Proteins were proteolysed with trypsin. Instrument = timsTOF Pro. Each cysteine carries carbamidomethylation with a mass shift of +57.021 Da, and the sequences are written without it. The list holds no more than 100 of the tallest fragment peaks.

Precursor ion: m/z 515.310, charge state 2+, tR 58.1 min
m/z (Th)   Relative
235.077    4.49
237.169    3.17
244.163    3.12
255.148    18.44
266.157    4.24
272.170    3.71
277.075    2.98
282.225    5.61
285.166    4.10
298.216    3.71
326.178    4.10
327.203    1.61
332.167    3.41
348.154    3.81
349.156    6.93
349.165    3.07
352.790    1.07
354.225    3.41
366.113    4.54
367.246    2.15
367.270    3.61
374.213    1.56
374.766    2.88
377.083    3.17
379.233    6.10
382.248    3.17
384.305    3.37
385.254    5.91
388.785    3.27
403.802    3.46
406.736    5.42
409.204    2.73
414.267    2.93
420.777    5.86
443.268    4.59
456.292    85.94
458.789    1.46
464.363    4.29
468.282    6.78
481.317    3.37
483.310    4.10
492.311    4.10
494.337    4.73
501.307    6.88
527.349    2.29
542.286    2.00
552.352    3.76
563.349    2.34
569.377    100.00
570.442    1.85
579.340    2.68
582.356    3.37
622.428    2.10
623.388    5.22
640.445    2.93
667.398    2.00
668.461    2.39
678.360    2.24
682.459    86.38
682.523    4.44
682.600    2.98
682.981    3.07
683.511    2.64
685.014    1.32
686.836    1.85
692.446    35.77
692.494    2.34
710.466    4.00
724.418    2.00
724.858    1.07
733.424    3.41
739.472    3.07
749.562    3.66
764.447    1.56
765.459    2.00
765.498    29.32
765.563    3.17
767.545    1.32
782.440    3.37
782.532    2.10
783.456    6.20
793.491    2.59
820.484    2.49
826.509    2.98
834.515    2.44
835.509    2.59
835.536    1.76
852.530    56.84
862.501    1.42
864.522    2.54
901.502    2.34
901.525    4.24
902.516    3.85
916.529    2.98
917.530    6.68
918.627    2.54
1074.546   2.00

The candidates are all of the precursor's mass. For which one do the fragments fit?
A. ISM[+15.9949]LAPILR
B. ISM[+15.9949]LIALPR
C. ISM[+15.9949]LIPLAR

Chosen: B (ISM[+15.9949]LIALPR). Per candidate, the matched b and y ions number 4 for A, 7 for B and 5 for C.

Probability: 99%
Marked peaks: y5 (569.377); y6 (682.459); y4 (456.292); y8-CH4SO (852.530); y7-CH4SO (765.498); y2-NH3 (255.148); y3 (385.254); y7-NH3 2+ (406.736); precursor-CH4SO 2+ (483.310); b3 (348.154); y5-NH3 (552.352); y2 (272.170); y8 (916.529); y3-H2O (367.246); int M[+15.9949]LI (374.213)